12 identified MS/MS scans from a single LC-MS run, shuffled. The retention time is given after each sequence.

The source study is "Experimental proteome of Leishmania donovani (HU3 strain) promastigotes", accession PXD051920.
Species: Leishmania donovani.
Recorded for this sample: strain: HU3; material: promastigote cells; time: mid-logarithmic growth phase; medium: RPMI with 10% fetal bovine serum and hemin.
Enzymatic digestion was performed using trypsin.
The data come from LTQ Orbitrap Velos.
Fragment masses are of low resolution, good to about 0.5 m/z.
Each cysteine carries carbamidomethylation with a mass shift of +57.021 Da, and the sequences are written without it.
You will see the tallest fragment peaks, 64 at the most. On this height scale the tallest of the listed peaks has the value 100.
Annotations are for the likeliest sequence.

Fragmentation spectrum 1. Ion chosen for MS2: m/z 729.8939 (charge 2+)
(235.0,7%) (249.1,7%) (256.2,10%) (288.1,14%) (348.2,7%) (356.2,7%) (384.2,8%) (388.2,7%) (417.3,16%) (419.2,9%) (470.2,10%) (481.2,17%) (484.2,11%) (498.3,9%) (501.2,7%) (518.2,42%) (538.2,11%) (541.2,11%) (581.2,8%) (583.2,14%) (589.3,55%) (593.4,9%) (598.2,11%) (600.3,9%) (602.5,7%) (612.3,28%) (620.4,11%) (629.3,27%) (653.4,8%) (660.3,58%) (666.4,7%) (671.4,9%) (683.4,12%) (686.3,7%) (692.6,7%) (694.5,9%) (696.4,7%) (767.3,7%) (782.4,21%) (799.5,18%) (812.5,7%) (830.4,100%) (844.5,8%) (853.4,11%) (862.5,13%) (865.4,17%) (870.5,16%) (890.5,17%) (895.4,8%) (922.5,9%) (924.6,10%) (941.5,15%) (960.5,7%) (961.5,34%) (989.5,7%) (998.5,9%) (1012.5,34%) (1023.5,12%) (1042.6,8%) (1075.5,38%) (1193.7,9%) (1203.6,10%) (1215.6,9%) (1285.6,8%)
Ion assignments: y2 at 288.1 | y3 at 417.3 | y4 at 518.2 | y5 at 589.3 | y6 at 660.3 | y8 at 830.4 | y9 at 961.5 | y10 at 1075.5 | y10++ at 538.2 | y11 at 1203.6 | y11++ at 602.5 | y13++ at 694.5 | b3 at 256.2 | b4 at 384.2 | b5 at 498.3 | b6 at 629.3 | b8 at 799.5 | b9 at 870.5 | b10 at 941.5 | b11 at 1042.6 | y4-NH3 at 501.2 | y8-H2O at 812.5 | b5-NH3 at 481.2 | b6-NH3 at 612.3 | b8-NH3 at 782.4 | b9-NH3 at 853.4 | a4 at 356.2 | a5 at 470.2
Proposed peptide: AALQNMVAAATELR
P(correct): 0.99
tR = 155.6 min

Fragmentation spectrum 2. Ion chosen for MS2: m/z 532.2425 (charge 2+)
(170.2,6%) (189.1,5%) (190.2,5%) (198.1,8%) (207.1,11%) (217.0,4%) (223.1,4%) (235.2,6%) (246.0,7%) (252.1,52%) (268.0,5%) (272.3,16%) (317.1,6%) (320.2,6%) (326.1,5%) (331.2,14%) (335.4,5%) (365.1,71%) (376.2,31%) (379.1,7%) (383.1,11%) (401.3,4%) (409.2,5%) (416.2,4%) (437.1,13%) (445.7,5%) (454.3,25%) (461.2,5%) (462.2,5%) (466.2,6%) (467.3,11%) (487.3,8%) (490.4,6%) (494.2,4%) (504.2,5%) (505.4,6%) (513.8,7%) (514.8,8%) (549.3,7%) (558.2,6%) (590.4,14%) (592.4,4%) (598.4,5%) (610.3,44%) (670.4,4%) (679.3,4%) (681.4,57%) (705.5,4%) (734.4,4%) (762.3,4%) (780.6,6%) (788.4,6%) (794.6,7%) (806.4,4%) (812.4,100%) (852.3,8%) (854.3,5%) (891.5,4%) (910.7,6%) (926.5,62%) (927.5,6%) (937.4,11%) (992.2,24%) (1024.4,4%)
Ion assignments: y4 at 466.2 | y6 at 610.3 | y7 at 681.4 | y8 at 812.4 | y9 at 926.5 | b2 at 252.1 | b3 at 383.1 | b4 at 454.3 | b6 at 598.4 | y6-H2O at 592.4 | b2-NH3 at 235.2 | b3-H2O at 365.1 | b4-NH3 at 437.1 | b5-NH3 at 494.2 | y9 isotope at 927.5
Proposed peptide: HNMAGSAYGR
P(correct): 0.99
tR = 21.7 min

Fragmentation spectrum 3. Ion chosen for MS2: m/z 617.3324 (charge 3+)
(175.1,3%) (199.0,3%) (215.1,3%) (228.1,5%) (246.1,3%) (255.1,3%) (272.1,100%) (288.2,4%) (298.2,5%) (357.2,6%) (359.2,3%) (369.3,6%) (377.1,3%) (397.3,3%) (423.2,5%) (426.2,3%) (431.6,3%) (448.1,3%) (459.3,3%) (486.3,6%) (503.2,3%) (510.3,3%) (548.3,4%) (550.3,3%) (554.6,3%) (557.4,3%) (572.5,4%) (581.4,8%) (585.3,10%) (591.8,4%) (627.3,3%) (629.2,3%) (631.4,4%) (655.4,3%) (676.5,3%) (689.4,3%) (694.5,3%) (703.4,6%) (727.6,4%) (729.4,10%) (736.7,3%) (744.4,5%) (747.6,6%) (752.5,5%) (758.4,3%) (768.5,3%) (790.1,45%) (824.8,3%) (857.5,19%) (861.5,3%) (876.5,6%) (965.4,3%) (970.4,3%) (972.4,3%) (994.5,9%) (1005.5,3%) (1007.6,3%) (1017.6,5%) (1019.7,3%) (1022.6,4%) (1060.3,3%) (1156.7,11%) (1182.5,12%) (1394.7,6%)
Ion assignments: y1 at 175.1 | y2 at 272.1 | y6 at 694.5 | y13++ at 727.6 | b3 at 298.2 | b6 at 585.3 | b10 at 1019.7 | b10++ at 510.3 | b11 at 1156.7 | b15++ at 790.1 | y2-NH3 at 255.1
Proposed peptide: LALVGMPEHAHPPLDPR
P(correct): 0.99
tR = 111.8 min

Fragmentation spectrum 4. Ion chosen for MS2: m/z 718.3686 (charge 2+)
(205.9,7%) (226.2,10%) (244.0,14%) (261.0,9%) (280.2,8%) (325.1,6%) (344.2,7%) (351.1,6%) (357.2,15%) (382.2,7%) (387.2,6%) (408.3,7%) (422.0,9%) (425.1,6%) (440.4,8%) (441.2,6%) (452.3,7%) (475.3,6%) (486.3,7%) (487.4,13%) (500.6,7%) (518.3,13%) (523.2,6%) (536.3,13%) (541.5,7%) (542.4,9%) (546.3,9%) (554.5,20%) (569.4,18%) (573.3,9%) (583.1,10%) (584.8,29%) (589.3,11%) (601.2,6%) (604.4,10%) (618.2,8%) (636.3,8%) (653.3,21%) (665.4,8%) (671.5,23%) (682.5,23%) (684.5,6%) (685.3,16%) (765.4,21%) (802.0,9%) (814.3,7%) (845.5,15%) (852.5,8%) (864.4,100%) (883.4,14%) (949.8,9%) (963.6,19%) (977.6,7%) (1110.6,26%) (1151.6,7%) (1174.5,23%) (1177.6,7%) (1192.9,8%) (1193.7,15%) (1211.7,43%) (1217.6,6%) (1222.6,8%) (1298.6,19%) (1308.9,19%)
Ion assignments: y6 at 765.4 | y7 at 864.4 | y8 at 963.6 | y9 at 1110.6 | y10 at 1211.7 | y11 at 1298.6 | b6 at 671.5 | y2-H2O at 226.2 | y4-NH3 at 518.3 | y10-H2O at 1193.7 | b6-H2O at 653.3 | b8-H2O at 883.4 | b10-H2O at 1174.5
Proposed peptide: HSTFVVTEQYPK
P(correct): 0.99
tR = 74.4 min

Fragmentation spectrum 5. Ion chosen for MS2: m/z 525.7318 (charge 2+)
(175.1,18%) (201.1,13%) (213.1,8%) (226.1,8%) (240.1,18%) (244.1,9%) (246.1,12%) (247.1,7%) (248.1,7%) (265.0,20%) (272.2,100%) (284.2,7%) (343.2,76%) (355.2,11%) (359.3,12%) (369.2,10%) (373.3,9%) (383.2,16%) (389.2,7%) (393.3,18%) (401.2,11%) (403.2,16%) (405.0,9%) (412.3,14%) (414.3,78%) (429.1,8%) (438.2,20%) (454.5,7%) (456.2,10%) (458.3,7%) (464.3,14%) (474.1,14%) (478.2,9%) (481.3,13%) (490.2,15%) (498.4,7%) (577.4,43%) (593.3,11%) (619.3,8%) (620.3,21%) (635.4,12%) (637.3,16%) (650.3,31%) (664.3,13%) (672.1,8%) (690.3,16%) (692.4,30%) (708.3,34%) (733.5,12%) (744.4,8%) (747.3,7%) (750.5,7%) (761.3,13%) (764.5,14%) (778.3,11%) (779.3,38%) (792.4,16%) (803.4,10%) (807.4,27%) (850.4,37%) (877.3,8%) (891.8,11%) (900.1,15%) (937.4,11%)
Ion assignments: y1 at 175.1 | y2 at 272.2 | y3 at 343.2 | y4 at 414.3 | y5 at 577.4 | y6 at 692.4 | y7 at 807.4 | b3 at 244.1 | b4 at 359.3 | b5 at 474.1 | b6 at 637.3 | b7 at 708.3 | b8 at 779.3 | b3-H2O at 226.1 | b5-H2O at 456.2 | b6-H2O at 619.3 | b7-H2O at 690.3 | b8-H2O at 761.3
Proposed peptide: GGEDDYAAPR
P(correct): 0.99
tR = 34.0 min

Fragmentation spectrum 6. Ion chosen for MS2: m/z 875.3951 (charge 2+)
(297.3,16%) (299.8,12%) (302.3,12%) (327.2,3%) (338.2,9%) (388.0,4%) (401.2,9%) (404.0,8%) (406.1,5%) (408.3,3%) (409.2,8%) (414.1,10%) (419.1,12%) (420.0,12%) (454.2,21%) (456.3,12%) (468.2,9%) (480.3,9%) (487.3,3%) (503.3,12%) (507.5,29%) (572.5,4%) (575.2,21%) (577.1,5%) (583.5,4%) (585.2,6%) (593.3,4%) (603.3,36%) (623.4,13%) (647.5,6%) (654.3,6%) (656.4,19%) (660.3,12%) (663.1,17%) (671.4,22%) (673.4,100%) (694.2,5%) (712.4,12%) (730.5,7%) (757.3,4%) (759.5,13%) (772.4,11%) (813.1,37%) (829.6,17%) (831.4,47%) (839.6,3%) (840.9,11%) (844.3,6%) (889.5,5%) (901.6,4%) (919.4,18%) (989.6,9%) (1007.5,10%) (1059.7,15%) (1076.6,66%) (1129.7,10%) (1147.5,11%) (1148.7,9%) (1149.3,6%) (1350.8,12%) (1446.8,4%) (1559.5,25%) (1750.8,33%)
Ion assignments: y3 at 401.2 | y6 at 673.4 | y8 at 831.4 | y10 at 989.6 | y11 at 1076.6 | y12 at 1147.5 | b3 at 302.3 | b6 at 603.3 | b10 at 919.4 | b16 at 1446.8 | y12-H2O at 1129.7 | b6-H2O at 585.2 | b10-H2O at 901.6 | a6 at 575.2 | b7-H2O or y6-NH3 at 656.4
Proposed peptide: LMGDDAASSASAANSPER
P(correct): 0.99
tR = 61.8 min

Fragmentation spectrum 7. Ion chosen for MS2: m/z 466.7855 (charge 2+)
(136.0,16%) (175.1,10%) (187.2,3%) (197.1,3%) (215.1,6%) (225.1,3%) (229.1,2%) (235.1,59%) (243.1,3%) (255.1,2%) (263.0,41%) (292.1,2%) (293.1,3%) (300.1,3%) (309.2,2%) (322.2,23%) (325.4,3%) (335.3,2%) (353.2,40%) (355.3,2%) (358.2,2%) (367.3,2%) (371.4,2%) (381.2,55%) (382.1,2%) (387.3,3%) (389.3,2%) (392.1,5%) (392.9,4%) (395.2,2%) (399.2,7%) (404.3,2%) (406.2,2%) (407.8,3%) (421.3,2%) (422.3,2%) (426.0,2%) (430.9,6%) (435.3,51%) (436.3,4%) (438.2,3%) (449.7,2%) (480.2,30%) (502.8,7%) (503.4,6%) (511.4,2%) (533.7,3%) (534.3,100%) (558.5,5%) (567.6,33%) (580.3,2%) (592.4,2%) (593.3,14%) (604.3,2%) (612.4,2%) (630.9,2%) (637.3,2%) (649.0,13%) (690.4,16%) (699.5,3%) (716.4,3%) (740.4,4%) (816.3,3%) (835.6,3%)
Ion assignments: y1 at 175.1 | y2 at 322.2 | y3 at 435.3 | y4 at 534.3 | y6 at 690.4 | b2 at 243.1 | b3 at 300.1 | b4 at 399.2 | b2-H2O at 225.1 | b4-H2O at 381.2 | b5-H2O at 480.2 | b6-H2O at 593.3 | b7-H2O at 740.4 | a2 at 215.1 | b4-H2O isotope at 382.1 | y3 isotope at 436.3
Proposed peptide: ELGVVLFR
P(correct): 0.99
tR = 135.8 min

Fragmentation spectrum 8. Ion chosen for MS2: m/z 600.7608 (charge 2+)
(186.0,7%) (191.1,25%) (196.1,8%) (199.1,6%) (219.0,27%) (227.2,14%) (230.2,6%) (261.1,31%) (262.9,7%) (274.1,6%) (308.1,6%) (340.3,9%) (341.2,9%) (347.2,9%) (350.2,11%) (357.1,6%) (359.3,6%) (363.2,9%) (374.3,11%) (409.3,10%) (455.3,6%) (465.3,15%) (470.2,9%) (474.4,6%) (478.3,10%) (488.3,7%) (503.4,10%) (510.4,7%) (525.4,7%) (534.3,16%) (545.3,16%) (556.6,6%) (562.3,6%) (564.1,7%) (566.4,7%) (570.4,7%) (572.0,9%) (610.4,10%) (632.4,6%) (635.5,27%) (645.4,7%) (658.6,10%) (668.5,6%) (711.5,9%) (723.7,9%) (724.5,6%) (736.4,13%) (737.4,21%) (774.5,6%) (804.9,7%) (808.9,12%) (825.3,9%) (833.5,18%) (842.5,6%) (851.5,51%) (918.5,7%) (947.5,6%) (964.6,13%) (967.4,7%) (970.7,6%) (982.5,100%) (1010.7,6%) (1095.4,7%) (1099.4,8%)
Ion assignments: y3 at 261.1 | y4 at 374.3 | y5 at 534.3 | y6 at 635.5 | y7 at 736.4 | y8 at 851.5 | y9 at 982.5 | b3 at 350.2 | b4 at 465.3 | y8-H2O at 833.5 | y9-H2O at 964.6 | a2 at 191.1
Proposed peptide: SMMDTTCLGGK
P(correct): 0.99
tR = 74.0 min

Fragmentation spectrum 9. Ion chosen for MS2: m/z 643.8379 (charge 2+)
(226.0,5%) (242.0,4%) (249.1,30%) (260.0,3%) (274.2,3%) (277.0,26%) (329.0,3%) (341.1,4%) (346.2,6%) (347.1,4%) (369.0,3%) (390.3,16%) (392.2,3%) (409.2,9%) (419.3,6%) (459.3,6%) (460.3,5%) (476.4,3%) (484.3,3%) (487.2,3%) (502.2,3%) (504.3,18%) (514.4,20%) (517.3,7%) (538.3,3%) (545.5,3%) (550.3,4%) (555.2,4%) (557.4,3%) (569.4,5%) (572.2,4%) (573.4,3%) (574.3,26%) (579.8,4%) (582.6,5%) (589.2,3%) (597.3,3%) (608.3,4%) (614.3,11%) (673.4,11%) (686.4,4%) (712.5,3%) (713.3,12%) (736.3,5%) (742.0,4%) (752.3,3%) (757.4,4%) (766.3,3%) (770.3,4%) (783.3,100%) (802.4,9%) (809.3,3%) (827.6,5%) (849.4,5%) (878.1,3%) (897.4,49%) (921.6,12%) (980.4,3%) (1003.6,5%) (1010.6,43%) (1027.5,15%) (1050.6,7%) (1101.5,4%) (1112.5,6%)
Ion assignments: y3 at 409.2 | y4 at 572.2 | y5 at 686.4 | y6 at 783.3 | y7 at 897.4 | y8 at 1010.6 | b2 at 277.0 | b3 at 390.3 | b4 at 504.3 | b9 at 1112.5 | y4-NH3 at 555.2 | y6-NH3 at 766.3 | b4-NH3 at 487.2 | a2 at 249.1
Proposed peptide: LYLNPNYYAR
P(correct): 0.99
tR = 113.1 min

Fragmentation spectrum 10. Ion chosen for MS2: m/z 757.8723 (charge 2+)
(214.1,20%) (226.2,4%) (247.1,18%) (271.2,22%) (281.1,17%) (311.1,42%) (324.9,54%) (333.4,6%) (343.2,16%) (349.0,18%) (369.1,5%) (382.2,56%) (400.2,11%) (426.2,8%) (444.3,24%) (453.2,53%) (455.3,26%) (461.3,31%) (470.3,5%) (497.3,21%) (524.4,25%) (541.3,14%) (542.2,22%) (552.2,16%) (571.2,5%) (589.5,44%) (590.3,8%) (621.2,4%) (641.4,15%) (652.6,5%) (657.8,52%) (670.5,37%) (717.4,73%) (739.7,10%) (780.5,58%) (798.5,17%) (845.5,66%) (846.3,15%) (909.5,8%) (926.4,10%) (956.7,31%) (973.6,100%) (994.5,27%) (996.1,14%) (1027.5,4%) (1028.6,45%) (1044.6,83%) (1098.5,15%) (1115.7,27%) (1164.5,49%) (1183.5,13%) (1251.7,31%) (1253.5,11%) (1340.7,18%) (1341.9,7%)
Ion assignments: y3 at 333.4 | y4 at 461.3 | y5 at 589.5 | y6 at 717.4 | y7 at 845.5 | y8 at 973.6 | y9 at 1044.6 | y10 at 1115.7 | y12++ at 657.8 | b4 at 400.2 | b6 at 542.2 | b7 at 670.5 | b8 at 798.5 | b13 at 1340.7 | y4-NH3 at 444.3 | y5-H2O at 571.2 | y9-NH3 at 1027.5 | b4-H2O at 382.2 | b6-H2O at 524.4 | b7-H2O at 652.6 | b8-H2O at 780.5 | b9-NH3 at 909.5 | b12-H2O at 1251.7 | y5 isotope at 590.3 | b13 isotope at 1341.9
Proposed peptide: EAQAAAQQQQQSAR
P(correct): 0.99
tR = 16.5 min

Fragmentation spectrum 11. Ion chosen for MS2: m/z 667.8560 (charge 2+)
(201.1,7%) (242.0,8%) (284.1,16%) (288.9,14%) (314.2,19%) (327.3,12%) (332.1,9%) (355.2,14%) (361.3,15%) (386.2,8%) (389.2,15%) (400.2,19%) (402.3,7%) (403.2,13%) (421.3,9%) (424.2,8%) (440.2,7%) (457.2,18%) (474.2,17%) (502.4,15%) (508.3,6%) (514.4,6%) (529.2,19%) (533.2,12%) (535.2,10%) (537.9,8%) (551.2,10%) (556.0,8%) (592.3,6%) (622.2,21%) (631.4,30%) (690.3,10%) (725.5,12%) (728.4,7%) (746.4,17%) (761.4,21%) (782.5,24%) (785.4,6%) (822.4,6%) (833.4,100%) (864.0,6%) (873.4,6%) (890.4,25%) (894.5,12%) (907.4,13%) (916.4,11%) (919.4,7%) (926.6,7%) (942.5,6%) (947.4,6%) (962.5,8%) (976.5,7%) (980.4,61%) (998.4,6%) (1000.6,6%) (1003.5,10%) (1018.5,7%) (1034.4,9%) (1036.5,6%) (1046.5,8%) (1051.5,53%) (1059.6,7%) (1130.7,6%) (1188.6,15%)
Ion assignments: y4 at 402.3 | y6 at 631.4 | y7 at 746.4 | y8 at 833.4 | y9 at 980.4 | y10 at 1051.5 | b3 at 284.1 | b4 at 355.2 | b5 at 502.4 | b10 at 1046.5 | b12 at 1188.6 | y2-NH3 at 201.1 | y7-H2O at 728.4 | y9-H2O at 962.5 | y10-NH3 at 1034.4 | b9-NH3 at 916.4 | a4 at 327.3 | a5 at 474.2 | a10 at 1018.5
Proposed peptide: LGIAFSDNDIAAK
P(correct): 0.99
tR = 120.8 min

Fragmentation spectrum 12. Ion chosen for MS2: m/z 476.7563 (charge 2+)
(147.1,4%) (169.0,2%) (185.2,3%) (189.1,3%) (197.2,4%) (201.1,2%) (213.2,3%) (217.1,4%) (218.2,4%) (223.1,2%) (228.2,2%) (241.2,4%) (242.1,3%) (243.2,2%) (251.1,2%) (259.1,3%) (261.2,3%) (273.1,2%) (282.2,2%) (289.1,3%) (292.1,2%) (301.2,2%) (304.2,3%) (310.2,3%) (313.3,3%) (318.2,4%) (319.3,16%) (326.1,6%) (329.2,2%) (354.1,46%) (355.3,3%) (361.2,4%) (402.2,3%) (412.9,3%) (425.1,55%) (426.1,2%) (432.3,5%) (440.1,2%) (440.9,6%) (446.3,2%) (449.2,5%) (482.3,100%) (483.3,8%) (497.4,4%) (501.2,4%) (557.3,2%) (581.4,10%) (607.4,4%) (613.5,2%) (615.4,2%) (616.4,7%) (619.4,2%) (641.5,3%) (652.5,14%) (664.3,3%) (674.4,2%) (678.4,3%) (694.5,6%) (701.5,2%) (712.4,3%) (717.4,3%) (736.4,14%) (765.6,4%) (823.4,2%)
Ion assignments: y1 at 147.1 | y2 at 218.2 | y3 at 319.3 | y4 at 482.3 | y5 at 581.4 | y6 at 694.5 | y7 at 823.4 | b2 at 259.1 | y2-NH3 at 201.1 | y3-H2O at 301.2 | b2-H2O at 241.2 | b3-H2O at 354.1 | b5-H2O at 616.4 | b6-H2O at 717.4 | b3-H2O isotope at 355.3 | y4 isotope at 483.3
Proposed peptide: EELVYTAK
P(correct): 0.99
tR = 51.9 min